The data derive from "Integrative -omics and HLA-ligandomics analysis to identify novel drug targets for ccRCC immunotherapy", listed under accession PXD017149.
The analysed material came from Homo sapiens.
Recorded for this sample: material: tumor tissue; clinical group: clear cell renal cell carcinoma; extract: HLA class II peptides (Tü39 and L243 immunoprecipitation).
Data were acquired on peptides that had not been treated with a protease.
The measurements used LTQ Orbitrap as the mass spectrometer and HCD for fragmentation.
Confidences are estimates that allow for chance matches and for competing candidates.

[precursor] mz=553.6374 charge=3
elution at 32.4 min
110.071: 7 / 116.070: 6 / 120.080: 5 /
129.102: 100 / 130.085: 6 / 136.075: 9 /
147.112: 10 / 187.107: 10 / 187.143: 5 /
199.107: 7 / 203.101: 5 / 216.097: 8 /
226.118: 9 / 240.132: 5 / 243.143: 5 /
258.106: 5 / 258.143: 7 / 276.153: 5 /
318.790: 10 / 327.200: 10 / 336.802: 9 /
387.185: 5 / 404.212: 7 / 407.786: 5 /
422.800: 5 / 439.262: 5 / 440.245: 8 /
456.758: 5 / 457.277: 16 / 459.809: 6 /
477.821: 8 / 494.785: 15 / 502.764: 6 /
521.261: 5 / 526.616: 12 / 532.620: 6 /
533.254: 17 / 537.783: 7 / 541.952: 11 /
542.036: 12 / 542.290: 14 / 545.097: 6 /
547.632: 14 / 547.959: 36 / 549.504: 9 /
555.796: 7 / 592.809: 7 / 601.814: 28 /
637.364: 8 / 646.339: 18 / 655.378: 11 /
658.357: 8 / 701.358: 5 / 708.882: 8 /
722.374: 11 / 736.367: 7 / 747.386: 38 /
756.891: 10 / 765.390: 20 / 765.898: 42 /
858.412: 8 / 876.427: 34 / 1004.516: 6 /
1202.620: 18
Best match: KNTLPTKETIEQEK
Confidence: confident, 99%
Mods: none; Monoisotopic mass: 1657.8887 Da; Explained intensity: 69%; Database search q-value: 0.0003; Protein's organism: Homo sapiens; Order not fixed by the main ion series: P5-T6
Annotation: 129.102 y1-H2O; 130.085 y1-NH3; 147.112 y1; 199.107 internal PT; 216.097 internal NT; 226.118 b2-NH3; 243.143 b2; 258.106 internal EQ; 258.143 y2-H2O; 276.153 y2; 327.200 internal PTK; 387.185 y3-NH3; 404.212 y3; 439.262 b4-H2O; 440.245 b4-NH3; 456.758 b8++; 457.277 b4; 502.764 y8++; 533.254 y4; 547.632 prec-H2O+++; 547.959 prec-NH3+++; 592.809 y10-H2O++; 601.814 y10++; 637.364 b6-H2O; 646.339 y5; 655.378 b6; 658.357 y11++; 708.882 y12++; 747.386 y6; 756.891 b13++; 765.898 y13++; 858.412 y7-H2O; 876.427 y7; 1004.516 y8; 1202.620 y10